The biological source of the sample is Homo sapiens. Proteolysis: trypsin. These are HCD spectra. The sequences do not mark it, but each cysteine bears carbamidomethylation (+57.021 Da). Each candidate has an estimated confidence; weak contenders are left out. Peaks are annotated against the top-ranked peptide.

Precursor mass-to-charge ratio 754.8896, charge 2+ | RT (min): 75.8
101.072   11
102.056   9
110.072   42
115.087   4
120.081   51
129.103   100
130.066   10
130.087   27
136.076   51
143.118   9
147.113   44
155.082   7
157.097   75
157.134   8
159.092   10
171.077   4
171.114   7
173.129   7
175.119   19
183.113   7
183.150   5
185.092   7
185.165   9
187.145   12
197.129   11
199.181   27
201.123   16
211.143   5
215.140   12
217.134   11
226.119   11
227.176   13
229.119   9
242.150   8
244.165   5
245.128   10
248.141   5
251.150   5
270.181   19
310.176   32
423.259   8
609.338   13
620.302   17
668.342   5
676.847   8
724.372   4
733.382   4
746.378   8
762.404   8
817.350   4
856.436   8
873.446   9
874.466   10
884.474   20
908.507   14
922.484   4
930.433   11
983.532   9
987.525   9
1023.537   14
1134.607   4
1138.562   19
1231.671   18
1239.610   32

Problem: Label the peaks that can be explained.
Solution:
147.11 → y1
310.18 → y2
423.26 → y3
609.34 → y4
908.51 → y7
1023.54 → y8
1138.56 → y9
1239.61 → y10
620.30 → y10^2+
676.85 → y11^2+
157.10 → b1
270.18 → b2
130.09 → y1-NH3
668.34 → y11-NH3^2+
129.10 → a1
746.38 → precursor-NH3^2+
187.15 → internal-LT-CO
197.13 → internal-LT-H2O
215.14 → internal-LT
136.08 → Imm-Y
159.09 → Imm-W

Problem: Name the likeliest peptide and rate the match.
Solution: {"(+43.01)-LLTDDGNKWLYK": "99%"}

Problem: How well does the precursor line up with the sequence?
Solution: Expected m/z 754.8908; deviation -1.6 ppm.

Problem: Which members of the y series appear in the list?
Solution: y1, y2, y3, y4, y7, y8, y9, y10 and y11.

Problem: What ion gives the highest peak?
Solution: m/z 129.103, ion a1, the first residue (L), charge 1+, minus CO.

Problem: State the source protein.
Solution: 26S proteasome non-ATPase regulatory subunit 2 (PSMD2, Q13200), residues 390 to 401.